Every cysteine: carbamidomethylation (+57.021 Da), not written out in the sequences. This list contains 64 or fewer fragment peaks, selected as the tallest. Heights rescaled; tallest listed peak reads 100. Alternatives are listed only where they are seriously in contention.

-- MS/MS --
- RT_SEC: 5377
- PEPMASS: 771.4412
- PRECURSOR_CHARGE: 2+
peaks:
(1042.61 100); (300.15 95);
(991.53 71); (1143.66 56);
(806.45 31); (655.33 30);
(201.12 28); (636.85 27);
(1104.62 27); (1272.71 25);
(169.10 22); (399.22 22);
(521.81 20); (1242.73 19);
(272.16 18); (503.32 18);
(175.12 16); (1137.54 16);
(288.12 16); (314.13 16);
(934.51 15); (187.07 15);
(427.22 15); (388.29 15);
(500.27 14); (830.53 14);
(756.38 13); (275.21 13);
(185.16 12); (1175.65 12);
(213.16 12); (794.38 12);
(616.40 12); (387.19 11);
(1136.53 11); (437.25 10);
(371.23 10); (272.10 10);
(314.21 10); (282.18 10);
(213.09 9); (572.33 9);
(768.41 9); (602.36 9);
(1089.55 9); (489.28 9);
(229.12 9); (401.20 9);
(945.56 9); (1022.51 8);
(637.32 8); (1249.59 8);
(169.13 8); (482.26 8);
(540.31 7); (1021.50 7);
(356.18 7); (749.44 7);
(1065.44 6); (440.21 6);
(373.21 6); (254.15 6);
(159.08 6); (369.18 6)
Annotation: a2+ = 159.08, IV-CO internal = 185.16, b2+ = 187.07, VT internal = 201.12, PD internal = 213.09, IV internal = 213.16, DI internal = 229.12, a3+ = 272.16, y2+ = 275.21, b3+ = 300.15, TPD internal = 314.13, IVT internal = 314.21, a4+ = 371.23, y3+ = 388.29, b4+ = 399.22, PDTL internal = 427.22, b5-H2O+ = 482.26, b5+ = 500.27, y4+ = 503.32, y9++ = 521.81, PDTLI internal = 540.31, y10++ = 572.33, y5+ = 616.40, PDTLID internal = 655.33, y7+ = 830.53, y8+ = 945.56, y9+ = 1042.61, y10+ = 1143.66, y11+ = 1242.73
Possible sequences:
* ADIVTPDTLIDIKK (99%)
Modifications: none; Molecular formula: C69H120N16O23; Calculated mass: 1540.8712 Da; Precursor error: -2.2 ppm; Share of listed intensity explained: 56%; Backbone bonds with an ion: 10 of 13; Protein's organism: Ruegeria pomeroyi; Observed mass: 1540.868 Da; Residues whose order the peaks leave open: A1-D2, T8-L9
Likely also present: AAEPALGQGFITAAAR (2+, m/z 772.41): y1+ = 175.12, b4+ = 369.18, b5+ = 440.21, y5+ = 489.28, y6+ = 602.36, y8+ = 806.45, y9+ = 934.51, y10+ = 991.53, y11+ = 1104.62, y12+ = 1175.65, y13+ = 1272.71

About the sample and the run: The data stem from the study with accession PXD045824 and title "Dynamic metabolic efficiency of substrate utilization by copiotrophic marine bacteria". Organisms in this study: Alteromonas macleodii and Ruegeria pomeroyi DSS-3. The digest was prepared with trypsin. MS/MS acquired on Orbitrap Fusion.